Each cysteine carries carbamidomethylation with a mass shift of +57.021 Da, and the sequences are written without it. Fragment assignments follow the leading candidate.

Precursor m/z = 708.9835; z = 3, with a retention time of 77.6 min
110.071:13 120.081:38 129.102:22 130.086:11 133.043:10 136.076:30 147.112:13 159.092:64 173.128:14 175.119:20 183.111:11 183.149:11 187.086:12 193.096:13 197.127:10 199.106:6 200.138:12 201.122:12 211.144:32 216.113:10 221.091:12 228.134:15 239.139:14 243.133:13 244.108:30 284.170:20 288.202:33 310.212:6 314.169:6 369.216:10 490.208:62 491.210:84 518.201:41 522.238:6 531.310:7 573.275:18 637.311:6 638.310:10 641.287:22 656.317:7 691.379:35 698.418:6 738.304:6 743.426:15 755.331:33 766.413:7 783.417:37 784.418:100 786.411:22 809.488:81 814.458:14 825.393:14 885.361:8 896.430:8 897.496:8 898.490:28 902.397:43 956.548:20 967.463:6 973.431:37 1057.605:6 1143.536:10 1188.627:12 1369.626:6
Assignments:
y1 175.119
y5 641.287
y6 755.331
y7 902.397
y8 973.431
y10 1143.536
y12 1369.626
b2 221.091
y7-NH3 885.361
a2 193.096
F immonium 120.081
C(cam) immonium 133.043
Y immonium 136.076
Peptide: GYIFDCPEGLAFNSESYR (90%)
Mods: only the fixed ones
Chemical formula: C95H133N23O31S
Calculated monoisotopic mass: 2123.9259 Da
Mass error: +1.3 ppm
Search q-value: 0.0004
Protein match: Protein obstructor-E (413679, A0A7M7R8F8)
Position in protein: 151-168
Organism: Apis mellifera
Order not fixed by the main ion series: G1-Y2, I3-C6, P7-E8, G9-L10, S14-Y17

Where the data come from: Material from Apis mellifera was analysed. Digest: trypsin. Acquisition was done on Q Exactive.